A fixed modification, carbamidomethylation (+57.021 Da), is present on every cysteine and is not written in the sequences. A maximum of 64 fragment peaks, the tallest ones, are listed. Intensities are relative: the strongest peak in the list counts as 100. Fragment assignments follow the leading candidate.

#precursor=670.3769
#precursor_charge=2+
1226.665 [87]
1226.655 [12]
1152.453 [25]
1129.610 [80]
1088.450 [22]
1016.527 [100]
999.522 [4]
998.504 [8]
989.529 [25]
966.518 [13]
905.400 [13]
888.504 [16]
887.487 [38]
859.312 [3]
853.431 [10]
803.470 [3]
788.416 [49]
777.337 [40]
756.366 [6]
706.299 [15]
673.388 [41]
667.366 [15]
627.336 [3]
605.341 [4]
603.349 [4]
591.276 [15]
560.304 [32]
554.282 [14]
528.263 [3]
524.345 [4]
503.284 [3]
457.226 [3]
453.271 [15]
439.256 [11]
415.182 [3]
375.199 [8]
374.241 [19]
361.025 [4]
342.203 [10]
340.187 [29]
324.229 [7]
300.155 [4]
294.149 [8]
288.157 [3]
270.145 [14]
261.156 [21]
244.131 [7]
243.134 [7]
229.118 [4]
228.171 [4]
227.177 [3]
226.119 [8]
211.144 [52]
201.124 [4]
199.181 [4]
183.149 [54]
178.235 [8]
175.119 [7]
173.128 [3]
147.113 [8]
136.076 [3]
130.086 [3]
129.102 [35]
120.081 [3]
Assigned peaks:
ion	m/z
y1 +K	147.113
y2 +N	261.156
y3 +I	374.241
y4 +E	503.284
y5 +G	560.304
y6 +I	673.388
y7 +D	788.416
y8 +V	887.487
y9 +E	1016.527
y10 +L	1129.610
y11 +P	1226.665
b2 +LP	211.144
b3 +L	324.229
b4 +E	453.271
b6 +VD	667.366
b9 +IGE	966.518
y1-18	129.102
y1-17	130.086
y2-17	244.131
a2	183.149
internal EV-28	201.124
internal EV	229.118
internal LE	243.134
internal IGE	300.155
internal PLE	340.187
internal LEV	342.203
internal DIGE	415.182
internal PLEV	439.256
internal PLEVD	554.282
Call: LPLEVDIGEINK, 99%
Monoisotopic mass: 1338.7395 Da
Share of listed intensity explained: 71%
Cleavages seen: 11 of 11
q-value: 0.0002

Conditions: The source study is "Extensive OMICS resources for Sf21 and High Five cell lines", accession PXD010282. Species listed for the study: Spodoptera frugiperda and Trichoplusia ni. Experimental condition: strain: High Five; material: cells; extract: tryptic peptides, high pH reversed-phase prefractionated; method: MaxQuant Andromeda peak list, HCD FTMS. The digest was prepared with trypsin. Processing: isotope clusters collapsed and converted to charge 1; other peaks left as measured.